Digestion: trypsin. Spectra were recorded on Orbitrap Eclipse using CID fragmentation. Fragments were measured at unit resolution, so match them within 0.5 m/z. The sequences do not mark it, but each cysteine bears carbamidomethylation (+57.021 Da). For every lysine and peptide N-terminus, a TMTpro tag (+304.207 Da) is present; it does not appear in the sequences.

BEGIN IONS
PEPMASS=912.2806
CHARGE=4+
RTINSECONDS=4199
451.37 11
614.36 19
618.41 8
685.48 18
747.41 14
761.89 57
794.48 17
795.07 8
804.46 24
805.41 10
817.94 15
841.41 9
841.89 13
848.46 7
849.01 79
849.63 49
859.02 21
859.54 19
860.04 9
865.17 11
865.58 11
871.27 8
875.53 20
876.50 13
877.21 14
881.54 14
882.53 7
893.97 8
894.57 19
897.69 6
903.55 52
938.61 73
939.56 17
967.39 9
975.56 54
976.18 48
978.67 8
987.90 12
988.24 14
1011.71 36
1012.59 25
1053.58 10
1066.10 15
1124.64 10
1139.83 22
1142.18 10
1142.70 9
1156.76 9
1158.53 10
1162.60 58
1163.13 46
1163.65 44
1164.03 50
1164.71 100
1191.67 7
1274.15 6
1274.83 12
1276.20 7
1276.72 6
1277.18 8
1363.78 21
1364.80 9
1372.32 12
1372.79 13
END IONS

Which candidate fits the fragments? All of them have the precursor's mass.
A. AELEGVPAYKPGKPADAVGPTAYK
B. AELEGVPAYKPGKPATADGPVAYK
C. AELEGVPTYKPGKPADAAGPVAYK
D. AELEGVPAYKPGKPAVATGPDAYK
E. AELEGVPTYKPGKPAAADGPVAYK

E, i.e. AELEGVPTYKPGKPAAADGPVAYK. Matched b and y ions stand at 14 for A, 20 for B, 25 for C, 15 for D and 28 for E.

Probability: 0.99
What each peak is:
| m/z | ion |
|---|---|
| 451.37 | y1 |
| 614.36 | y2 |
| 618.41 | b3 |
| 685.48 | y3 |
| 747.41 | b4 |
| 761.89 | b13+++ |
| 795.07 | y15+++ |
| 804.46 | b5 |
| 805.41 | b5 isotope |
| 849.01 | b10++ |
| 875.53 | a6 |
| 881.54 | y5 |
| 882.53 | y5 isotope |
| 897.69 | b11++ |
| 903.55 | b6 |
| 938.61 | y6 |
| 939.56 | y6 isotope |
| 975.56 | y14++ |
| 988.24 | b21+++ |
| 1011.71 | b22+++ |
| 1053.58 | y7 |
| 1124.64 | y8 |
| 1142.18 | b13++ |
| 1191.67 | y15++ |
| 1363.78 | y11 |
| 1364.80 | y11 isotope |
| 1372.79 | y18++ |